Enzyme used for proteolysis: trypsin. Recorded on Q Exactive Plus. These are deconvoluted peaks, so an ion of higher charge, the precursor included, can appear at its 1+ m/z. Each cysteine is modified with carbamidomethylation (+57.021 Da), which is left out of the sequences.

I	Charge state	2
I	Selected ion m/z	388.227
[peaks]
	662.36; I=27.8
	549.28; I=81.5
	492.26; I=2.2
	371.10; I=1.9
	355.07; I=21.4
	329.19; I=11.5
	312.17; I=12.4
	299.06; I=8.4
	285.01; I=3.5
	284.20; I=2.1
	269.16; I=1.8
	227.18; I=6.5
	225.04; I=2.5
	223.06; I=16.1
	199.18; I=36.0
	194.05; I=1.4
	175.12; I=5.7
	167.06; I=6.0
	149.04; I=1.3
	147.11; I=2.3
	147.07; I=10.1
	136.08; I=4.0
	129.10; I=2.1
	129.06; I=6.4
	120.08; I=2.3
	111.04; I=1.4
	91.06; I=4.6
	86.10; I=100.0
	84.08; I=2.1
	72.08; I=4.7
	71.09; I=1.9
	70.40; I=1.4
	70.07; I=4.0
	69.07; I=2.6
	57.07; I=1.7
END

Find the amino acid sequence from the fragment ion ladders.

The precursor is at m/z 388.227, its charge is 2+, and its neutral mass is 774.439 Da.

y ions, from the C-terminus, starting at water plus a proton (19.018):
y1 175.12: +156.10 = R
y3 329.19: +154.07 = possibly G + P (order not shown)
y4 492.26: +163.07 = Y
y5 549.28: +57.02 = G
y6 662.36: +113.08 = L/I
Step from the final y ion to the whole peptide (MH+): 113.09 = L/I

The b series goes from the N-terminus, and its starting value is a proton (1.007):
b2 227.18: +226.17 = a mass that would fit L/I + L/I
b3 284.20: +57.02 = G

Together the steps give LLGY<154.07>R, with each open stretch written as its mass. Leu and Ile weigh the same, so both are written L.

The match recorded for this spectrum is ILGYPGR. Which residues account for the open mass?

PG weighs 154.074, for the gap of 154.07.
The peptide's calculated mass is 774.439 Da.

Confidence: 0.98
Peak labels: 86.10 [imm(L/I)]; 549.28 [y5]; 199.18 [a2]; 662.36 [y6]; 312.17 [y3-NH3]; 329.19 [y3]; 227.18 [b2]; 175.12 [y1]; 136.08 [imm(Y)]; 70.07 [imm(P)]; 492.26 [y4]; 284.20 [b3]